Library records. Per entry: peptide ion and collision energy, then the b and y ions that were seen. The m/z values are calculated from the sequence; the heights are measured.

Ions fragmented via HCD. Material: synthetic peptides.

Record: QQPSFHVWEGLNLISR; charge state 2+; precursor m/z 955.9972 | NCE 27
175.119 79 y1
257.124 176 b2
262.151 48 y2
375.235 26 y3
588.278 36 b5
662.362 104 y11²⁺
725.337 37 b6
772.468 236 y7
824.405 137 b7
827.939 999 y14²⁺
901.510 146 y8
1087.589 669 y9
1186.658 270 y10
1323.717 297 y11
1470.785 37 y12
1654.870 331 y14

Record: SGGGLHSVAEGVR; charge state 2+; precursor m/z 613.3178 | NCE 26
145.061 13 b2
175.119 164 y1
202.082 17 b3
259.104 179 b4
331.209 338 y3
372.188 201 b5
427.728 933 y8²⁺
460.251 97 y4
476.728 10 b11²⁺
484.270 134 y9²⁺
509.247 605 b6
512.780 193 y10²⁺
526.262 12 b12²⁺
531.289 349 y5
541.291 423 y11²⁺
569.802 185 y12²⁺
596.279 250 b7
630.357 342 y6
695.347 159 b8
717.389 999 y7
766.384 78 b9
854.448 720 y8
895.427 204 b10
952.448 27 b11
967.532 21 y9
1024.553 29 y10
1051.517 95 b12
1081.575 15 y11

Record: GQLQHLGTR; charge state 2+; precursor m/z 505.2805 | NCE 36
175.119 306 y1
186.087 999 b2
292.169 221 y5²⁺
299.171 200 b3
333.188 469 y3
412.741 59 y7²⁺
446.272 484 y4
564.289 47 b5
583.331 884 y5
677.373 47 b6
711.390 585 y6
824.474 539 y7

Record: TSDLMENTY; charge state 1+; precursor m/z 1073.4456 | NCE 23
182.081 6 y1
283.129 46 y2
304.114 115 b3
397.172 65 y3
417.198 341 b4
526.214 254 y4
548.238 463 b5
657.255 272 y5
677.281 801 b6
770.339 84 y6
791.324 494 b7
885.366 55 y7
892.372 999 b8
972.398 9 y8

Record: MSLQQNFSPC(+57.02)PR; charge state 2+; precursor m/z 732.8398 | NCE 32
175.119 107 y1
219.080 266 b2
272.172 260 y2
332.164 125 b3
432.202 37 y3
460.222 101 b4
529.255 793 y4
616.287 835 y5
763.356 571 y6
877.398 921 y7
1005.457 999 y8
1133.516 394 y9
1246.600 78 y10
1333.632 75 y11

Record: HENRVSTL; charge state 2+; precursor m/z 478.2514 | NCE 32
132.102 96 y1
233.150 89 y2
267.109 273 b2
269.130 133 b4²⁺
318.664 58 b5²⁺
362.180 176 b6²⁺
537.253 42 b4
575.351 42 y5
636.321 37 b5
689.394 624 y6
723.353 49 b6
818.437 999 y7
824.401 33 b7

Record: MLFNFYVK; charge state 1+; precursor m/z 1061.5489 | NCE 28
147.113 169 y1
245.132 324 b2
246.181 197 y2
392.200 222 b3
409.245 774 y3
506.243 615 b4
556.313 676 y4
653.312 999 b5
670.356 580 y5
816.375 561 b6
817.424 655 y6
915.443 195 b7